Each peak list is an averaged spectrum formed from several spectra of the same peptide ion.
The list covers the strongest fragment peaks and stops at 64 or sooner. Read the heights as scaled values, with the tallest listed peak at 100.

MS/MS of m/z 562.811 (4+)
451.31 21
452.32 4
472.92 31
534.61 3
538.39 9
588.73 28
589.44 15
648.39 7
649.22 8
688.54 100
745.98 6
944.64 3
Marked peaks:
  451.31 y1
  588.73 y7^2
  688.54 y9^2
  534.61 y11^3
  944.64 b6
  472.92 b6^2
  452.32 y1 iso1
Putative IDs:
1. [+304.2054]-VQDLLAQC[+57.0215]GEHLEK[+304.2054]: 90%
Chemical formula: C83[13C]14H162N26[15N]2O30S; Matched intensity: 81%; Cleavages seen: 5 of 13

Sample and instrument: Organism: Arabidopsis thaliana. Fragmentation was done with CID. Expect fragment mass errors of up to 0.5 m/z.